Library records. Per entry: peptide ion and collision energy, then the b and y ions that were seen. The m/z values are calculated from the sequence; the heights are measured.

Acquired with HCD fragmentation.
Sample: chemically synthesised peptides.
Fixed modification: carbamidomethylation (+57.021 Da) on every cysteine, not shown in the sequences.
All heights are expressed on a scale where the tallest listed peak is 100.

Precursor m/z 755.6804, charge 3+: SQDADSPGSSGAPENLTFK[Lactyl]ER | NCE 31
1507.739,2 "y13"
1276.653,3 "y10"
1205.616,39 "y9"
1108.563,15 "y8"
1060.418,10 "b12"
979.521,20 "y7"
865.478,22 "y6"
845.327,1 "b9"
831.410,4 "y15 2+"
758.295,12 "b8"
752.394,73 "y5"
651.346,18 "y4"
604.221,3 "b6"
603.312,25 "y9 2+"
517.189,10 "b5"
504.278,28 "y3"
402.162,2 "b4"
331.125,2 "b3"
326.177,4 "y4 2+"
304.162,17 "y2"
216.098,29 "b2"
175.119,100 "y1"

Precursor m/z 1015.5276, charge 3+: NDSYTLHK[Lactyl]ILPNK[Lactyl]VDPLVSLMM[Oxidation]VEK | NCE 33
1468.743,12 "b12"
1376.716,11 "y12"
1277.648,31 "y11"
1257.647,92 "b10"
1162.621,53 "y10"
1144.563,96 "b9"
1065.568,6 "y9"
1031.479,100 "b8"
952.484,34 "y8"
894.468,6 "y15 2+"
853.416,49 "y7"
834.933,11 "b13 2+"
831.363,43 "b7"
766.384,10 "y6"
694.304,6 "b6"
653.300,22 "y5"
581.220,7 "b5"
522.259,17 "y4"
375.224,9 "y3"
317.109,8 "b3"
276.155,10 "y2"
230.077,18 "b2"
147.113,16 "y1"

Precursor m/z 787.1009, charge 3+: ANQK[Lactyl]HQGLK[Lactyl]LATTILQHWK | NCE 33
1210.694,45 "y10"
1149.601,55 "b9"
1097.610,81 "y9"
1026.573,84 "y8"
949.485,100 "b8"
925.525,51 "y7"
824.478,42 "y6"
779.379,27 "b6"
711.394,34 "y5"
651.321,19 "b5"
598.310,28 "y4"
575.304,57 "b9 2+"
470.251,48 "y3"
333.192,41 "y2"
186.087,19 "b2"
147.113,62 "y1"

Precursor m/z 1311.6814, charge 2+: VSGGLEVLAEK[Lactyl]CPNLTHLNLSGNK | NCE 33
1307.707,100 "y12"
1210.654,7 "y11"
1190.120,9 "y21 2+"
1155.626,4 "b11"
1096.611,12 "y10"
983.527,37 "y9"
955.509,8 "b10"
882.479,52 "y8"
870.945,4 "b16 2+"
826.467,12 "b9"
755.430,13 "b8"
745.420,34 "y7"
642.346,31 "b7"
632.336,38 "y6"
543.277,76 "b6"
518.293,15 "y5"
414.235,16 "b5"
405.209,40 "y4"
318.177,17 "y3"
301.151,14 "b4"
261.156,7 "y2"
244.129,3 "b3"
187.108,4 "b2"
147.113,8 "y1"

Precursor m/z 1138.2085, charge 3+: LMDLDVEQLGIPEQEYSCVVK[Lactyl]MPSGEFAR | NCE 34
1292.667,9 "y11"
1227.629,4 "b11"
1193.598,28 "y10"
1114.545,8 "b10"
1094.530,41 "y9"
1057.523,6 "b9"
944.439,6 "b8"
894.414,45 "y8"
816.381,4 "b7"
763.373,100 "y7"
687.338,6 "b6"
666.321,5 "y6"
588.270,7 "b5"
579.289,5 "y5"
473.243,2 "b4"
393.224,7 "y3"
382.190,1 "y7 2+"
360.159,7 "b3"
246.156,2 "y2"
245.132,2 "b2"
175.119,8 "y1"

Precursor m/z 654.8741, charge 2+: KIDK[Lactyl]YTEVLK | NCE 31
1180.646,38 "y9"
1162.635,16 "b9"
1067.562,75 "y8"
1049.551,37 "b8"
952.535,21 "y7"
950.483,44 "b7"
821.440,7 "b6"
752.419,32 "y6"
720.393,10 "b5"
590.827,2 "y9 2+"
589.356,23 "y5"
557.329,10 "b4"
534.285,1 "y8 2+"
488.308,10 "y4"
475.745,4 "b7 2+"
411.224,5 "b6 2+"
360.700,1 "b5 2+"
359.265,20 "y3"
357.213,36 "b3"
295.181,1 "y5 2+"
260.197,67 "y2"
242.186,23 "b2"
147.113,100 "y1"

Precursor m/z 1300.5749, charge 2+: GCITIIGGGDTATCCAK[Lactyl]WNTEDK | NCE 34
1063.505,27 "y8"
992.468,38 "y7"
792.352,100 "y6"
606.273,82 "y5"
545.275,19 "b5"
492.230,40 "y4"
262.140,26 "y2"
147.113,11 "y1"

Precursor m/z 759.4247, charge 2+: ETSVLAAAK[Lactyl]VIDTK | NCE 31
1287.752,24 "y12"
1200.720,13 "y11"
1101.651,73 "y10"
988.567,80 "y9"
917.530,86 "y8"
846.493,56 "y7"
775.456,19 "y6"
743.393,13 "b8"
686.372,4 "b13 2+"
644.380,28 "y12 2+"
601.319,8 "b6"
575.340,58 "y5"
551.329,10 "y10 2+"
530.282,4 "b5"
494.787,2 "y9 2+"
476.271,50 "y4"
423.750,3 "y7 2+"
363.187,26 "y3"
318.130,19 "b3"
248.160,26 "y2"
231.098,29 "b2"
147.113,100 "y1"

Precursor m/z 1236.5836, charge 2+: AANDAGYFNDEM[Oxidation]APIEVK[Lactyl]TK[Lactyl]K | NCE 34
1157.678,24 "y9"
1086.641,100 "y8"
876.504,40 "y6"
747.461,27 "y5"
663.273,10 "b7"
648.393,76 "y4"
448.277,57 "y3"
372.151,24 "b4"
347.229,46 "y2"
143.081,9 "b2"

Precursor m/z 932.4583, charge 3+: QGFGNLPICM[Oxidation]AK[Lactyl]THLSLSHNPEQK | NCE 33
1390.707,23 "y12"
1289.660,21 "y11"
1152.601,59 "y10"
1091.033,17 "b19 2+"
1039.517,27 "y9"
752.369,22 "y6"
615.310,28 "y5"
501.267,100 "y4"
333.156,36 "b3"
275.171,35 "y2"
186.087,21 "b2"
147.113,26 "y1"